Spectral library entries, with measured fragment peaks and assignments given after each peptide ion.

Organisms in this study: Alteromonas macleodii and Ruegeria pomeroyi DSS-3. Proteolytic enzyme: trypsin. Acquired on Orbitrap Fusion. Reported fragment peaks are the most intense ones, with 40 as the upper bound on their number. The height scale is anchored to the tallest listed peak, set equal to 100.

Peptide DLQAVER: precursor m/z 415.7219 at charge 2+
- 152.107 5
- 155.081 4
- 156.102 4
- 158.092 6 <y1-NH3>
- 159.076 5
- 169.133 3
- 175.119 42 <y1>
- 183.112 9
- 187.144 15
- 197.128 8
- 200.103 5 <internal QA>
- 201.123 100 <a2>
- 203.102 4
- 215.139 7
- 229.118 15 <b2>
- 267.116 5
- 269.124 6
- 271.176 5
- 287.134 7 <y2-NH3>
- 288.203 4
- 292.661 20 <y5-H2O(2+)>
- 304.161 14 <y2>
- 357.176 4 <b3>
- 403.230 17 <y3>
- 428.262 9
- 474.267 55 <y4>
- 487.298 25
- 496.299 4
- 541.345 6
- 584.314 9 <y5-H2O>
- 585.299 24 <y5-NH3>
- 597.346 4
- 598.331 4
- 601.365 5
- 602.324 45 <y5>
- 616.340 45
- 698.393 4
- 717.387 30
- 725.392 4
- 727.377 6
Est. probability: 0.99